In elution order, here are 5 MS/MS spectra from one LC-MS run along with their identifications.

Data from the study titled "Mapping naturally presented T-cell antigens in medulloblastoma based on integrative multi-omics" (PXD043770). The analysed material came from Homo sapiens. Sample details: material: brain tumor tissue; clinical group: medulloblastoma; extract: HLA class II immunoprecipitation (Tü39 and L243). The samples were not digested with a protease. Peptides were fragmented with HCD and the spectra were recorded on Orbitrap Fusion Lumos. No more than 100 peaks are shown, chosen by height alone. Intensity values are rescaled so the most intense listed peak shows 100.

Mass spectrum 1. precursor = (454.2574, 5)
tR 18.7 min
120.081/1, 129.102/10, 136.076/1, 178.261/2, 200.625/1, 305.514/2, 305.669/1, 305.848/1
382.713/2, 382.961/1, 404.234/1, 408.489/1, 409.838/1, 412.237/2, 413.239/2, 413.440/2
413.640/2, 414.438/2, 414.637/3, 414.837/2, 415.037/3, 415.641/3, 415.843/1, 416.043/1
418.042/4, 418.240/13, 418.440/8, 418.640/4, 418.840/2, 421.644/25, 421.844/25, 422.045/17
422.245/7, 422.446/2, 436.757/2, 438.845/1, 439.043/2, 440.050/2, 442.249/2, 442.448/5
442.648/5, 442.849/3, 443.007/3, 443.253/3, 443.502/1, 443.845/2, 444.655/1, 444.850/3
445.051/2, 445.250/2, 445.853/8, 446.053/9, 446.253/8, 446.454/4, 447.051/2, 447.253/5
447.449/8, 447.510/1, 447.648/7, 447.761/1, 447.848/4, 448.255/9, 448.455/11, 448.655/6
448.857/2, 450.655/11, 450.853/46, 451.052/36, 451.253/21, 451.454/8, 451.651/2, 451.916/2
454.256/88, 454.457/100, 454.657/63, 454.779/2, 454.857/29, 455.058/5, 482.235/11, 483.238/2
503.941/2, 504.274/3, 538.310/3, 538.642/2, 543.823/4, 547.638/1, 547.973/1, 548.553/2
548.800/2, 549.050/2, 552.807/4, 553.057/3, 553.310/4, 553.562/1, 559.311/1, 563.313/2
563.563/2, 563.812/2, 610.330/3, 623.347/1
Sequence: RSRSASLRRSRSGSIKGSRY
Chance of being right: 90%
Calculated monoisotopic mass: 2266.2479 Da
Backbone bonds with an ion: 5 of 19
Interpreted peaks: imm Y (136.08); b3²⁺ (200.63); b8³⁺ (305.51); y5²⁺ (305.67); b8³⁺ 13C (305.85); precursor-H2O⁵⁺ (450.66); precursor-NH3⁵⁺ (450.85); precursor-NH3⁵⁺ 13C (451.05); precursor-NH3⁵⁺ 13C2 (451.25); precursor-NH3⁵⁺ 13C3 (451.45); y12³⁺ (451.92); precursor⁵⁺ (454.26); precursor⁵⁺ 13C (454.46); precursor⁵⁺ 13C2 (454.66); precursor⁵⁺ 13C3 (454.86); y4 (482.24); y4 13C (483.24); y13³⁺ (503.94); y13³⁺ 13C (504.27); b15³⁺ (553.31); y5 (610.33); y17³⁺ (623.35)

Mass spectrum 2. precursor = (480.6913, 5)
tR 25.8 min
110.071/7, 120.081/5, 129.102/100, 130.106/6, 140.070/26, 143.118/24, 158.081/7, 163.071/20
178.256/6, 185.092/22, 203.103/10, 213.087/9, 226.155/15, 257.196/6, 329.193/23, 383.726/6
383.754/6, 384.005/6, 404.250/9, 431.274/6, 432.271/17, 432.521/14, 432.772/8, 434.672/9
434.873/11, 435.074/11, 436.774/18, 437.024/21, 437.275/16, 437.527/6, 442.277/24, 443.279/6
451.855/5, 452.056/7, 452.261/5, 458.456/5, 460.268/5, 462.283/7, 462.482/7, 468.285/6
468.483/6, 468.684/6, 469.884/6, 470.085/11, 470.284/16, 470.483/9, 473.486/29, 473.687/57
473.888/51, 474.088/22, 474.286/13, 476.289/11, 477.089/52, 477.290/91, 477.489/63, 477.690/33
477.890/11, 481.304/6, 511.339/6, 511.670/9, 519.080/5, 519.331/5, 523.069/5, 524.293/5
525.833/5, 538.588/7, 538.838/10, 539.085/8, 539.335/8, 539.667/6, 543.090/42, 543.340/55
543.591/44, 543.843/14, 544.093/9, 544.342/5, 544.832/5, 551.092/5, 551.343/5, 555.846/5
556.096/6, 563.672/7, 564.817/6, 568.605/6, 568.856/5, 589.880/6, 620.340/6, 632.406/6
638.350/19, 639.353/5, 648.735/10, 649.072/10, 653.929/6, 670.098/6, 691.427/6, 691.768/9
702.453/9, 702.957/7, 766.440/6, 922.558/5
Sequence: ETPKKKKKRFSFKKSFKLSG
Chance of being right: 90%
Calculated monoisotopic mass: 2398.4213 Da
Backbone bonds with an ion: 7 of 19
Interpreted peaks: imm F (120.08); y2 (163.07); a2 (203.10); b2-H2O (213.09); y7²⁺ (383.73); y4 (404.25); y18⁵⁺ (434.67); y18⁵⁺ 13C (434.87); y18⁵⁺ 13C2 (435.07); precursor-H2O⁵⁺ (477.09); precursor-NH3⁵⁺ (477.29); precursor-NH3⁵⁺ 13C (477.49); precursor-NH3⁵⁺ 13C2 (477.69); precursor-NH3⁵⁺ 13C3 (477.89); y6-H2O (620.34); y6 (638.35); y6 13C (639.35); y16³⁺ (648.74); y16³⁺ 13C (649.07); y17³⁺ (691.43); y17³⁺ 13C (691.77); y7 (766.44)

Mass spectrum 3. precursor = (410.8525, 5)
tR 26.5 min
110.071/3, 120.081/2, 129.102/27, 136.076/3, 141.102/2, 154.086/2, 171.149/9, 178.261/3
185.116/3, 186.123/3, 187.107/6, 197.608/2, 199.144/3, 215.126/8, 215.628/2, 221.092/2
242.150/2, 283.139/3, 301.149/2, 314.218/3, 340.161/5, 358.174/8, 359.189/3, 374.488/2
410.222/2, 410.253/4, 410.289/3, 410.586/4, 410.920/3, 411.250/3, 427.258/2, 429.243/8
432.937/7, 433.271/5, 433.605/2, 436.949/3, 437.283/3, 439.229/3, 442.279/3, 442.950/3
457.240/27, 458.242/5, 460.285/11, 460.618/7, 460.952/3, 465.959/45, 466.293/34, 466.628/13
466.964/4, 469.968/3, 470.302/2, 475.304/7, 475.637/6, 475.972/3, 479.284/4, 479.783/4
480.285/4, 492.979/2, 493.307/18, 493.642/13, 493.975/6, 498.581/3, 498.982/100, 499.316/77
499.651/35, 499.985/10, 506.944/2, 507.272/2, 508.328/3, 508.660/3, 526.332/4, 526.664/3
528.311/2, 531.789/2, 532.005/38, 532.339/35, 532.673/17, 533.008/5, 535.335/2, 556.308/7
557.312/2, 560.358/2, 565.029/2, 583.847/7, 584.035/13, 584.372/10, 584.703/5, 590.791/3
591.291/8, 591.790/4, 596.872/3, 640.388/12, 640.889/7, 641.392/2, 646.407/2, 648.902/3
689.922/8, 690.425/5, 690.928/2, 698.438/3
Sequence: DGKGVVVVIKRRSGQRKPA
Chance of being right: 99%
Calculated monoisotopic mass: 2049.2283 Da
Backbone bonds with an ion: 8 of 18
Interpreted peaks: int VV-CO (171.15); int GK (186.12); y2 (187.11); int VV (199.14); b3-H2O (283.14); b3 (301.15); b4-H2O (340.16); b4 (358.17); a5 (429.24); y11³⁺ (432.94); y11³⁺ 13C (433.27); y11³⁺ 13C2 (433.61); b5-H2O (439.23); b5 (457.24); b5 13C (458.24); y12³⁺ (465.96); y12³⁺ 13C (466.29); y12³⁺ 13C2 (466.63); y12³⁺ 13C3 (466.96); y13³⁺ (498.98); y13³⁺ 13C (499.32); y13³⁺ 13C2 (499.65); y13³⁺ 13C3 (499.99); y9²⁺ (528.31); y14³⁺ (532.01); y14³⁺ 13C (532.34); y14³⁺ 13C2 (532.67); y14³⁺ 13C3 (533.01); b6 (556.31); b6 13C (557.31); y15³⁺ (565.03); y10-NH3²⁺ (583.85); y16³⁺ (584.04); y16³⁺ 13C (584.37); y16³⁺ 13C2 (584.70); y11-NH3²⁺ (640.39); y11-NH3²⁺ 13C (640.89); y11-NH3²⁺ 13C2 (641.39); y11²⁺ (648.90); y12-NH3²⁺ (689.92); y12-NH3²⁺ 13C (690.43); y12-NH3²⁺ 13C2 (690.93); y12²⁺ (698.44)

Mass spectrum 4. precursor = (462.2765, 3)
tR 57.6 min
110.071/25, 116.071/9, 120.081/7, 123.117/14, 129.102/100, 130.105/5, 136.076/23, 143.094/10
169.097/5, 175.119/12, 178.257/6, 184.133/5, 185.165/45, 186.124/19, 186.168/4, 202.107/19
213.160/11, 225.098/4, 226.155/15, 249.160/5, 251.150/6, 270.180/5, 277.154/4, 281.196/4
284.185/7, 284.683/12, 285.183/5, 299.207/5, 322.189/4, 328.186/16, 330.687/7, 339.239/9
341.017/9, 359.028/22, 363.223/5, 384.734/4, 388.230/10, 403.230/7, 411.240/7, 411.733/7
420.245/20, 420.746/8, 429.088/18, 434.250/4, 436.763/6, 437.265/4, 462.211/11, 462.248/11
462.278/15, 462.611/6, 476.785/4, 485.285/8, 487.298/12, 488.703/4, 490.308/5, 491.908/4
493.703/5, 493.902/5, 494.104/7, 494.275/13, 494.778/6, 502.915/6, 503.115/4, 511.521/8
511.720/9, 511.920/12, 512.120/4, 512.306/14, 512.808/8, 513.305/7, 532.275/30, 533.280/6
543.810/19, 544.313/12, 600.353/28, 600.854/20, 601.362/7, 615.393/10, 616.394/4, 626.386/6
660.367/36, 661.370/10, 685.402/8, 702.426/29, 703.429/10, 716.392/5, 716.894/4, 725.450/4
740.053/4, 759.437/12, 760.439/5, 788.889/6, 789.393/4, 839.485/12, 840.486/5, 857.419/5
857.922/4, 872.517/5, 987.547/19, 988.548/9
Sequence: GKIVDLVKELDR
Chance of being right: 99%
Calculated monoisotopic mass: 1383.8086 Da
Backbone bonds with an ion: 9 of 11
Interpreted peaks: b2-NH3 (169.10); y1 (175.12); b2 (186.12); b3-H2O (281.20); b3 (299.21); int IVD (328.19); y5²⁺ (330.69); y3 (403.23); y7²⁺ (436.76); y7²⁺ 13C (437.27); precursor³⁺ (462.28); precursor³⁺ 13C (462.61); y8²⁺ (494.28); y8²⁺ 13C (494.78); y4 (532.28); y4 13C (533.28); y9²⁺ (543.81); y9²⁺ 13C (544.31); y10²⁺ (600.35); y10²⁺ 13C (600.85); b6 (626.39); y5 (660.37); y5 13C (661.37); b7 (725.45); y6 (759.44); y6 13C (760.44); y7 (872.52); y8 (987.55); y8 13C (988.55)

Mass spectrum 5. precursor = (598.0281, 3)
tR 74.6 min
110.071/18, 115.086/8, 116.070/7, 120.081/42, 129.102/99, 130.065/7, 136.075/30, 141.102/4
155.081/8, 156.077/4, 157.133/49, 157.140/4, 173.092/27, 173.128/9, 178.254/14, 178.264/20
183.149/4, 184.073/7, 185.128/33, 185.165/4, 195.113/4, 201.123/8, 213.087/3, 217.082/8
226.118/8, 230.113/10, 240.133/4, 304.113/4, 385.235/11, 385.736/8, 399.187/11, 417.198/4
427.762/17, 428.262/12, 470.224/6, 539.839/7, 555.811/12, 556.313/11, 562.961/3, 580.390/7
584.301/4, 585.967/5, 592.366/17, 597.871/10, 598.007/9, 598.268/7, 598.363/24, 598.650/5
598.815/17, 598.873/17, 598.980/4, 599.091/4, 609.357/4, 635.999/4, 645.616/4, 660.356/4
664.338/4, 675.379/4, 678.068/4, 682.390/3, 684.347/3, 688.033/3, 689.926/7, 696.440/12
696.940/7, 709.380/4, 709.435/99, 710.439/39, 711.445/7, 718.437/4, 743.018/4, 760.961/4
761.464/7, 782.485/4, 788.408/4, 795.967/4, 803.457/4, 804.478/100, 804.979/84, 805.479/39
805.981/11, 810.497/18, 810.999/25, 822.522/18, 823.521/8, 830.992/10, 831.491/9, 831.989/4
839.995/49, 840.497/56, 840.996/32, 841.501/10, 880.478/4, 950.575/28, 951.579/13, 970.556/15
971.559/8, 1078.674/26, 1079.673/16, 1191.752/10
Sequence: LASESLIKQIPRILGPG
Chance of being right: 99%
Calculated monoisotopic mass: 1791.0618 Da
Backbone bonds with an ion: 11 of 16
Interpreted peaks: y2-H2O (155.08); a2 (157.13); y2 (173.09); int SL-CO (173.13); b2 (185.13); int SL (201.12); int SE (217.08); y3 (230.11); int SES (304.11); int SESL (417.20); b5-H2O (470.22); y10²⁺ (539.84); y13²⁺ (696.44); y13²⁺ 13C (696.94); y7 (709.44); y7 13C (710.44); y7 13C2 (711.45); y14²⁺ (760.96); y14²⁺ 13C (761.46); y15-NH3²⁺ (795.97); y15²⁺ (804.48); y15²⁺ 13C (804.98); y15²⁺ 13C2 (805.48); y15²⁺ 13C3 (805.98); b15²⁺ (810.50); b15²⁺ 13C (811.00); y8 (822.52); y8 13C (823.52); y16-H2O²⁺ (830.99); y16-H2O²⁺ 13C (831.49); y16-H2O²⁺ 13C2 (831.99); y16²⁺ (840.00); y16²⁺ 13C (840.50); y16²⁺ 13C2 (841.00); y16²⁺ 13C3 (841.50); y9 (950.58); y9 13C (951.58); b9 (970.56); b9 13C (971.56); y10 (1078.67); y10 13C (1079.67); y11 (1191.75)